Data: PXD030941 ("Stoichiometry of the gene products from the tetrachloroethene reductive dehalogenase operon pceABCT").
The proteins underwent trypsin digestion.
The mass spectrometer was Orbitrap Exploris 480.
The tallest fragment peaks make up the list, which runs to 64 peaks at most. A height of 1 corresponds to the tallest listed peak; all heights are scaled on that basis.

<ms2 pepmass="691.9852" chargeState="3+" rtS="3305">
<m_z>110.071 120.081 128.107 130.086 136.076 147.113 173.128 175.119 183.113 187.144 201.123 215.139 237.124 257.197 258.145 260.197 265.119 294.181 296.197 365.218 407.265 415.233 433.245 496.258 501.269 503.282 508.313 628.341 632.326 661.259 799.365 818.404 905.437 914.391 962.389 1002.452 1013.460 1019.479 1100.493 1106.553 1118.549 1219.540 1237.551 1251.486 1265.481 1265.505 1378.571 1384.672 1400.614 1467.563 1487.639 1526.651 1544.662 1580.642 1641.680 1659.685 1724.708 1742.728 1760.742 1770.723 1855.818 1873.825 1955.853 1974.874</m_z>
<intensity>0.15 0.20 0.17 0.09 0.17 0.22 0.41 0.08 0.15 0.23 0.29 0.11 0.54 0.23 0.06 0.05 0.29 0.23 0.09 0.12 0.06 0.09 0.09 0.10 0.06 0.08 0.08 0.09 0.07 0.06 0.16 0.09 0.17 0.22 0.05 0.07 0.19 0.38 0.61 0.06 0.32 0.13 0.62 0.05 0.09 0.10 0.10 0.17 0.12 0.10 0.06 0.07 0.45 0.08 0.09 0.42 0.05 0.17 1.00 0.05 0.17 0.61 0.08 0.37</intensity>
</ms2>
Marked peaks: immonium H (110.071); immonium F (120.081); y1-NH3 (130.086); immonium Y (136.076); y1 (147.113); a2 (173.128); y3++ (183.113); int(TL-CO) (187.144); b2 (201.123); int(TL) (215.139); y2 (294.181); b3-H2O (296.197); y3 (365.218); y4 (496.258); y7 (799.365); y8 (914.391); y9 (1013.460); y10 (1100.493); y11-H2O (1219.540); y11 (1237.551); y12 (1400.614); y13 (1487.639); y14-H2O (1526.651); y14 (1544.662); y15-H2O (1641.680); y15 (1659.685); y16-H2O (1742.728); y16 (1760.742); y17-H2O (1855.818); y17 (1873.825); y18 (1974.874)
Candidate peptides:
1. VTLTDGSYHSVDSSEMAFK - 0.99
Modifications: none
Molecular formula: C89H136N22O33S
Calculated mass: 2072.9361 Da
Order taken from the database: S13-E15
Probable second peptide in the scan: TYVNSWEDIQK (2+), giving b2 (265.119); y4 (503.282); y5 (632.326); y6 (818.404); y7 (905.437); y8 (1019.479); y9 (1118.549)